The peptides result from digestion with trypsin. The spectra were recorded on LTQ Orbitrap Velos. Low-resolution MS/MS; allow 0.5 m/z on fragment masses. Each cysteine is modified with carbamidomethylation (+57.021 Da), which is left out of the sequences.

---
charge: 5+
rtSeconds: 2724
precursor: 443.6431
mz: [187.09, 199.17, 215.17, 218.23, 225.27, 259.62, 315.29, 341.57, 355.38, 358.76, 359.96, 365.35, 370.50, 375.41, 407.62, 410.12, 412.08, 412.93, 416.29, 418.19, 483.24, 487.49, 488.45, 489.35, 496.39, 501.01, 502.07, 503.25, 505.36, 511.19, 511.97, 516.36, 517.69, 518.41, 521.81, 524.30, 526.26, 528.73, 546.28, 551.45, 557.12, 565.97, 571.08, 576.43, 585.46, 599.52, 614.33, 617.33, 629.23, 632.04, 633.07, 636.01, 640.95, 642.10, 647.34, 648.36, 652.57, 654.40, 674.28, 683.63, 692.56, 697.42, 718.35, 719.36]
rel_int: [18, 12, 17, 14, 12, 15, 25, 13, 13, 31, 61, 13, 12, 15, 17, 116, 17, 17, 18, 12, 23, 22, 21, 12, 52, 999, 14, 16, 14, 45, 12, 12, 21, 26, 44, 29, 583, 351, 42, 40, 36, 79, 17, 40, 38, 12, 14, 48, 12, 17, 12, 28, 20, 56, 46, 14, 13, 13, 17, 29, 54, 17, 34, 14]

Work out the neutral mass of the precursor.
Multiplying (m/z − 1.00728) by 5 gives a neutral mass of 2213.179 Da.

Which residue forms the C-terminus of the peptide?
Residue: lysine (K).

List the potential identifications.
LTARLEALKEGGGSLAEYHAK
Assignment confidence: confident
Alternatives: none

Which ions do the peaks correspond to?
518.41: y4, 647.34: y5, 648.36: y5 13C, 692.56: b14 2+, 718.35: y6, 719.36: y6 13C

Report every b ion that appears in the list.
b14.

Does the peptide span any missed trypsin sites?
The count is 2, after R4 and K9.

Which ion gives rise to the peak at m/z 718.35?
You are looking at y6 at m/z 718.35, which corresponds to the last 6 residues (AEYHAK), charge 1+.